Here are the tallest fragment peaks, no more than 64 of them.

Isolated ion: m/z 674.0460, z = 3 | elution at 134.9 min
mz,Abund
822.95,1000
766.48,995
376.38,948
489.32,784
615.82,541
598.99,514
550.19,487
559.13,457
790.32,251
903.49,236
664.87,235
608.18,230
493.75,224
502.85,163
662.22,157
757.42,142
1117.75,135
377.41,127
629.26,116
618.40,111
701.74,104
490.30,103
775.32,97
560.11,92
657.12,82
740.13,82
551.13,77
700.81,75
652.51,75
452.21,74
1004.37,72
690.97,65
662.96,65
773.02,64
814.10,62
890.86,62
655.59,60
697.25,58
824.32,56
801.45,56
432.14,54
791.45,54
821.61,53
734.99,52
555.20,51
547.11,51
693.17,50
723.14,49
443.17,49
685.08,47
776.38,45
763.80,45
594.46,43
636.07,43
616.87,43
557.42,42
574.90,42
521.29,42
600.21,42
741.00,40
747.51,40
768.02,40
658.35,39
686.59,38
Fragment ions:
376.38  y1+ +K(tmt)
489.32  y2+ +I
618.40  y3+ +E
790.32  y5+ +DG
1117.75  y8+ +TLL
775.32  b5+
1004.37  b7+ +QT
502.85  b7++
615.82  b9++ +LL
701.74  b11++ +DG
766.48  b12++ +E
822.95  b13++ +I
493.75  b7-H2O++
550.19  b8-H2O++ or y8-H2O++
559.13  b8++ or y8++
757.42  b5-H2O+ or b12-H2O++
903.49  y6+ or b6+
377.41  y1+ M+1
490.30  y2+ M+1
776.38  b5+ M+1
791.45  y5+ M+1
First choice: (tmt)-MLGPM(ox)QTLLDGEIK(tmt) [possible, 50%]; (tmt)-M(ox)LGPMQTLLDGEIK(tmt) [possible, 45%]
Too few site-determining ions to place the modification firmly.
Protein's organism: Paratrimastix pyriformis; Observed mass: 2019.116 Da

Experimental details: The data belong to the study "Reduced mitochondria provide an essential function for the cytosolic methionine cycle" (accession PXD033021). Organism of origin: Paratrimastix pyriformis. Cleavage enzyme: trypsin. The peptide ions were fragmented by CID; the mass spectrometer was Orbitrap Fusion. The fragment scans are low resolution (about ±0.5 m/z).